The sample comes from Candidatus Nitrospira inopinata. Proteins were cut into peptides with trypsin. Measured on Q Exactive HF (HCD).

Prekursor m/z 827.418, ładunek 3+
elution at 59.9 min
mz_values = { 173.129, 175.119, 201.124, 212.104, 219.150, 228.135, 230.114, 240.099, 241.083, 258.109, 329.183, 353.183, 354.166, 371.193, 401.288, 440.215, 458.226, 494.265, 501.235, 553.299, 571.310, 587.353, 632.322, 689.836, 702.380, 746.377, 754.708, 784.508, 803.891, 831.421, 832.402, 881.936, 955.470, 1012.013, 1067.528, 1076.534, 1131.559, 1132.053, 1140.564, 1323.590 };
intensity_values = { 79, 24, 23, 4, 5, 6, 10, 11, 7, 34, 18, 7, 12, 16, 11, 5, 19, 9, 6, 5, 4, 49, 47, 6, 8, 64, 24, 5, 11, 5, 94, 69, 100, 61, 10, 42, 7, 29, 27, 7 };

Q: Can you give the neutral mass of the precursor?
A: 2479.232 Da [(m/z − 1.00728) × 3].

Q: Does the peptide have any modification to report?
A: The answer is no.

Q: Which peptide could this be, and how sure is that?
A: TVQELFVGDLDFEREDGELLR, very strong, 99%

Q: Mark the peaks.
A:
173.129,a(2)
175.119,y(1)
201.124,b(2)
228.135,internal-VQ
230.114,internal-QE-CO
240.099,internal-QE-H2O
258.109,internal-QE
329.183,b(3)
353.183,internal-QEL-H2O
371.193,internal-QEL
401.288,y(3)
440.215,b(4)-H2O
458.226,b(4)
494.265,y(8)^2
553.299,b(5)-H2O
571.310,b(5)
587.353,y(5)
632.322,y(10)^2
689.836,y(11)^2
702.380,y(6)
746.377,y(12)^2
803.891,y(13)^2
831.421,y(7)
832.402,y(14)^2
881.936,y(15)^2
955.470,y(16)^2
1012.013,y(17)^2
1067.528,y(18)-H2O^2
1076.534,y(18)^2
1131.559,y(19)-H2O^2
1132.053,y(19)-NH3^2
1140.564,y(19)^2